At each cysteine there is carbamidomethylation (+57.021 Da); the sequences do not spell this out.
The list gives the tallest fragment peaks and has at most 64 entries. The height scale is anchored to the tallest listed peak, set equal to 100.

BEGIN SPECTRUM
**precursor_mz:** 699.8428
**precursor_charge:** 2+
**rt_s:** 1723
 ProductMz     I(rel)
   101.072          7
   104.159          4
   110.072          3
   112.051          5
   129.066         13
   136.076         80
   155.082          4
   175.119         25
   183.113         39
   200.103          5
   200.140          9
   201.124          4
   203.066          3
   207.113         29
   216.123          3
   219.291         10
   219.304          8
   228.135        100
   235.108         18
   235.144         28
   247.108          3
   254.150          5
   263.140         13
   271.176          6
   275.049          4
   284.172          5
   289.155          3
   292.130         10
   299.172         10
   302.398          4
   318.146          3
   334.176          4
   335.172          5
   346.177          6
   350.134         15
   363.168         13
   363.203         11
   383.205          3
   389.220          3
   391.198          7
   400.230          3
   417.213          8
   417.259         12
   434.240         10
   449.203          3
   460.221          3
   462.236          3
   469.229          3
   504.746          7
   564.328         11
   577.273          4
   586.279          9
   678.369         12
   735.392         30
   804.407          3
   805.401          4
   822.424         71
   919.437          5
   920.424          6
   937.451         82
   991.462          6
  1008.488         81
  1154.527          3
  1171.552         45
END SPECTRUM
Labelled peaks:
m/z 175.119: y1
m/z 417.259: y2
m/z 564.328: y3
m/z 678.369: y4
m/z 735.392: y5
m/z 822.424: y6
m/z 937.451: y7
m/z 469.229: y7 2+
m/z 1008.488: y8
m/z 504.746: y8 2+
m/z 1171.552: y9
m/z 586.279: y9 2+
m/z 129.066: b2
m/z 228.135: b3
m/z 391.198: b4
m/z 462.236: b5
m/z 400.230: y2-NH3
m/z 804.407: y6-H2O
m/z 805.401: y6-NH3
m/z 919.437: y7-H2O
m/z 920.424: y7-NH3
m/z 460.221: y7-H2O 2+
m/z 991.462: y8-NH3
m/z 1154.527: y9-NH3
m/z 101.072: a2
m/z 200.140: a3
m/z 363.203: a4
m/z 434.240: a5
m/z 203.066: int DS
m/z 207.113: int YA-CO
m/z 235.108: int YA
m/z 235.144: int VY-CO
m/z 263.140: int VY
m/z 334.176: int AVY
m/z 350.134: int YAD
m/z 449.203: int VYAD
m/z 136.076: imm Y
Peptide: GAVYADSGNFK(+114.04)R
Posterior probability: 99%
Calculated mass: 1397.6688 Da
Share of listed intensity explained: 81%
Backbone bonds with an ion: 10 of 11
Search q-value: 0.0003
Source protein: Protein fem-1 homolog C (FEM1C, Q96JP0)
Location: 345-356
Organism: Homo sapiens
Order taken from the database: G1-A2

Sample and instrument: organism=Homo sapiens. Experimental condition: strain: U2OS; material: cells; treatment: MG132 (proteasome inhibitor); dose: 10 µM; time: 4 h; medium: DMEM with 10% fetal bovine serum; extract: diGly (K-ε-GG) antibody enrichment; fraction: pool P2. Enzyme: trypsin. Precursors were fragmented using HCD; instrument: Q Exactive.